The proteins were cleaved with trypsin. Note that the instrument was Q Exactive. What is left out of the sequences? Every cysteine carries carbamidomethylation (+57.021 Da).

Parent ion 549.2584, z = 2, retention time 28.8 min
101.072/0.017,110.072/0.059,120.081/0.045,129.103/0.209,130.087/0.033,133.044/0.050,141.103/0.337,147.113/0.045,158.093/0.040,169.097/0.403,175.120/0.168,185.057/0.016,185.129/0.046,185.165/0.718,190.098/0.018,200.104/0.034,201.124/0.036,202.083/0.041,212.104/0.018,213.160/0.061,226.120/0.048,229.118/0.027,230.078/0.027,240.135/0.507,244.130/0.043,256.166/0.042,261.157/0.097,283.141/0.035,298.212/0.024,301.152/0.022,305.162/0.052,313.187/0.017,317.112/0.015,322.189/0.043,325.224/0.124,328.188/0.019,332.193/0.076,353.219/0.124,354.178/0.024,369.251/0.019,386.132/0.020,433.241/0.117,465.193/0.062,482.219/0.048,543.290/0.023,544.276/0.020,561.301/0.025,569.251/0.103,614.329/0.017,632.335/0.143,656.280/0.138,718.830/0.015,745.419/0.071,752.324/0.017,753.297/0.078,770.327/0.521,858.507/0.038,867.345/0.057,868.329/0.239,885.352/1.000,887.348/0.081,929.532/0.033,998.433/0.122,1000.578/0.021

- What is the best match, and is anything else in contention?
  * VIDNSSCFR (near certain)

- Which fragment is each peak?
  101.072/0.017 n/a,110.072/0.059 n/a,120.081/0.045 F immonium,129.103/0.209 n/a,130.087/0.033 n/a,133.044/0.050 C(cam) immonium,141.103/0.337 n/a,147.113/0.045 n/a,158.093/0.040 y1-NH3,169.097/0.403 n/a,175.120/0.168 y1,185.057/0.016 n/a,185.129/0.046 n/a,185.165/0.718 a2,190.098/0.018 n/a,200.104/0.034 n/a,201.124/0.036 internal ID-CO,202.083/0.041 internal NS,212.104/0.018 n/a,213.160/0.061 b2,226.120/0.048 n/a,229.118/0.027 internal ID,230.078/0.027 internal DN,240.135/0.507 n/a,244.130/0.043 n/a,256.166/0.042 n/a,261.157/0.097 n/a,283.141/0.035 n/a,298.212/0.024 n/a,301.152/0.022 n/a,305.162/0.052 y2-NH3,313.187/0.017 n/a,317.112/0.015 internal DNS,322.189/0.043 y2,325.224/0.124 n/a,328.188/0.019 b3,332.193/0.076 n/a,353.219/0.124 n/a,354.178/0.024 n/a,369.251/0.019 n/a,386.132/0.020 n/a,433.241/0.117 n/a,465.193/0.062 y3-NH3,482.219/0.048 y3,543.290/0.023 n/a,544.276/0.020 n/a,561.301/0.025 n/a,569.251/0.103 y4,614.329/0.017 n/a,632.335/0.143 n/a,656.280/0.138 y5,718.830/0.015 n/a,745.419/0.071 n/a,752.324/0.017 y6-H2O,753.297/0.078 y6-NH3,770.327/0.521 y6,858.507/0.038 n/a,867.345/0.057 y7-H2O,868.329/0.239 y7-NH3,885.352/1.000 y7,887.348/0.081 n/a,929.532/0.033 n/a,998.433/0.122 y8,1000.578/0.021 n/a

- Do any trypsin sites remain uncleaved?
  There are none.

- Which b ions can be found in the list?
  b2 and b3.

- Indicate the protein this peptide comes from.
  Aspartate-semialdehyde dehydrogenase (asd, A0AAE6M775, Treponema phagedenis), residues 90 to 98.

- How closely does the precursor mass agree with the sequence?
  Computed m/z 549.2558, giving +4.6 ppm error.